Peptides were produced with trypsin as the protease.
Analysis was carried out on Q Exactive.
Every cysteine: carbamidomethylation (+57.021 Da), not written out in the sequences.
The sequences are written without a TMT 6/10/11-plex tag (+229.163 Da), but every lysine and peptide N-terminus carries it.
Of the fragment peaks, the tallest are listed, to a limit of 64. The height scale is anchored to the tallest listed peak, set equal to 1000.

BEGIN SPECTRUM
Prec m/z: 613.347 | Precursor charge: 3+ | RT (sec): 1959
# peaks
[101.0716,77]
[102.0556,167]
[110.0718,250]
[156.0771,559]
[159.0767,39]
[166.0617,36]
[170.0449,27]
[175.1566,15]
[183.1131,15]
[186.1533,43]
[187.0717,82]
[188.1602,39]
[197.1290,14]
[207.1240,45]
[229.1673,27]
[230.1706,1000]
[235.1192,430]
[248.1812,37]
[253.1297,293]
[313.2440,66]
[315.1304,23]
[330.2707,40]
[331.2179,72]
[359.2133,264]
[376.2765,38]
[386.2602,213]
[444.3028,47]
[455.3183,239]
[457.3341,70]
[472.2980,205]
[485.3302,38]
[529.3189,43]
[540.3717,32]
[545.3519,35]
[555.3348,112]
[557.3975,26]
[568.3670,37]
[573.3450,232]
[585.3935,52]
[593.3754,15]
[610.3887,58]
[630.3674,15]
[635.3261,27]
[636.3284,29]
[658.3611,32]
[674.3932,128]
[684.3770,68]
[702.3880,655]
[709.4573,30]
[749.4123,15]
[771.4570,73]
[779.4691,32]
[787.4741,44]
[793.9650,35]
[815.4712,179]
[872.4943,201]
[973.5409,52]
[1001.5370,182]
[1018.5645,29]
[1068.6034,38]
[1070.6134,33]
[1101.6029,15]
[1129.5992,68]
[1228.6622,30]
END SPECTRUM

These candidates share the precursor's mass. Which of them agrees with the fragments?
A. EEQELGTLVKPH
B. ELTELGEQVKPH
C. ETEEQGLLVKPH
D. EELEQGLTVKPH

(B)
How many b and y ions does each candidate match? 7 for A, 13 for B, 7 for C and 7 for D.

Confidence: very strong
What each peak is: 101.07 -> immonium Q, 102.06 -> immonium E, 110.07 -> immonium H, 156.08 -> y(1), 159.08 -> internal GE-CO, 187.07 -> internal GE, 230.17 -> intact tag, 235.12 -> y(2)-H2O, 253.13 -> y(2), 315.13 -> internal GEQ, 331.22 -> a(1), 359.21 -> b(1), 444.30 -> a(2), 455.32 -> internal KP, 457.33 -> internal VK, 472.30 -> b(2), 545.35 -> a(3), 555.33 -> b(3)-H2O, 573.35 -> b(3), 585.39 -> internal QVK, 610.39 -> y(3), 674.39 -> a(4), 684.38 -> b(4)-H2O, 702.39 -> b(4), 709.46 -> y(4), 787.47 -> a(5), 815.47 -> b(5), 872.49 -> b(6), 973.54 -> a(7), 1001.54 -> b(7), 1101.60 -> a(8), 1129.60 -> b(8), 1228.66 -> b(9)